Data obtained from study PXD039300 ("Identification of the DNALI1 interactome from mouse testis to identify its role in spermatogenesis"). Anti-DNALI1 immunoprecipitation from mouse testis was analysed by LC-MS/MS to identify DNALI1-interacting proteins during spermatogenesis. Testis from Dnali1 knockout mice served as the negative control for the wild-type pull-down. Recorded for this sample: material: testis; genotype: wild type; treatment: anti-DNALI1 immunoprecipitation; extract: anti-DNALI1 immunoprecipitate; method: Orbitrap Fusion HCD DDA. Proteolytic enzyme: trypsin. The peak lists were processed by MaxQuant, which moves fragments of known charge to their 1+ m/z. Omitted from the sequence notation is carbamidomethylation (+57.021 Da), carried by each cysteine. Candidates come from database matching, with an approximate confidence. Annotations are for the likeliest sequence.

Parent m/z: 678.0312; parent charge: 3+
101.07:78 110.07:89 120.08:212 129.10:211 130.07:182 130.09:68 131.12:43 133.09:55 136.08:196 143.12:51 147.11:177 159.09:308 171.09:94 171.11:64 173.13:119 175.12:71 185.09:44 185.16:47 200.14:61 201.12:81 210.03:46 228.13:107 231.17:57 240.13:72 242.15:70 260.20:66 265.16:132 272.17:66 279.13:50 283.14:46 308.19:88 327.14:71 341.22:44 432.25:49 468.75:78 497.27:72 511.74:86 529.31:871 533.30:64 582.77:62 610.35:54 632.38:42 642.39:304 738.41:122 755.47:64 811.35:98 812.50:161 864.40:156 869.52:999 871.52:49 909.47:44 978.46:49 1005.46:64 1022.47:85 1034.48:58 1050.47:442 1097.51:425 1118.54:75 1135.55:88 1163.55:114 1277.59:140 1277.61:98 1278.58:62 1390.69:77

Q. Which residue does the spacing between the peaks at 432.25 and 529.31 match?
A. It works out to 97.06, which fits proline (P) (residue mass 97.05).

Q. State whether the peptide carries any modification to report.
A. Yes, modified as follows: cyclisation to pyroglutamate on the N-terminus.

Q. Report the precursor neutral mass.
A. With 1.00728 as the proton mass, (m/z − 1.00728) × 3 = 2031.072 Da.

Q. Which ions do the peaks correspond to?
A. 175.12 y1 +R; 432.25 y4 +SIG; 529.31 y5 +P; 265.16 y5^2; 642.39 y6 +L; 755.47 y7 +I; 812.50 y8 +G; 869.52 y9 +G; 240.13 b2 +[-17.0265]-QK; 864.40 b8; 1050.47 b9 +W; 1277.61 b12 +IGG; 1390.69 b13 +I; 143.12 IG-28 internal; 171.11 IG internal; 173.13 SI-28 internal; 185.09 PS internal; 201.12 SI internal; 228.13 IGG internal; 341.22 IGGI internal; 101.07 imm Q; 110.07 imm H; 120.08 imm F; 159.09 imm W

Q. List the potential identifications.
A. [-17.0265]-QKPGHGFEWIGGILPSIGR (high, 99%)